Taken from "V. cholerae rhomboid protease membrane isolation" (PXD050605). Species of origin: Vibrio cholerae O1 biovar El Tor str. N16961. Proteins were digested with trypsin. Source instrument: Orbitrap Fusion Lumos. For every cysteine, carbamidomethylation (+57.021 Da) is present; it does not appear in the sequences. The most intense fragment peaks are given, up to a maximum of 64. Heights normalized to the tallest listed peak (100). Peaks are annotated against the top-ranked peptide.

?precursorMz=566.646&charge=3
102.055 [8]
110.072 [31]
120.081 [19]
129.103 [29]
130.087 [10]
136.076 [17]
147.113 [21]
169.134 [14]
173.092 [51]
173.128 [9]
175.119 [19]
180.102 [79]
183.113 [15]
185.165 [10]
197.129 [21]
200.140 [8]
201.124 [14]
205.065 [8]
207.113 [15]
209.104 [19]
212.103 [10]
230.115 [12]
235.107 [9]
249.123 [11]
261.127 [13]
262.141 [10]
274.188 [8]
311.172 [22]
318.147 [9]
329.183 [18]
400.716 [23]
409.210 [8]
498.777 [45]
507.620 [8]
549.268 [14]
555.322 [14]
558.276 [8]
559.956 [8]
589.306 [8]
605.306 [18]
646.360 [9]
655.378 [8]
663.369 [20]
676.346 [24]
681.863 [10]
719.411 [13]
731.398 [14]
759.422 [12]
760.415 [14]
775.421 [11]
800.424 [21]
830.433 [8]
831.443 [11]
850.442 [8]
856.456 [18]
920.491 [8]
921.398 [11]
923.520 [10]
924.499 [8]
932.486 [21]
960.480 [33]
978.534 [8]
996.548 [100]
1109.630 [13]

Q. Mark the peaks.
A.
147.113  y1
663.369  y7
800.424  y8
400.716  y8^2
996.548  y10
498.777  y10^2
1109.630  y11
555.322  y11^2
655.378  y13^2
719.411  y15^2
261.127  b2
318.147  b3
589.306  b6
129.103  y1-H2O
130.087  y1-NH3
978.534  y10-H2O
197.129  b2-CH4SO
212.103  GAT-H2O internal
230.115  GAT internal
329.183  GATV internal
110.072  H immonium

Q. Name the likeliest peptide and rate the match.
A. LM(+15.99)GATVIPVHSGSATLK - 0.99

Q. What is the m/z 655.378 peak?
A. m/z 655.378: y13^2, the last 13 residues (TVIPVHSGSATLK), charge 2+.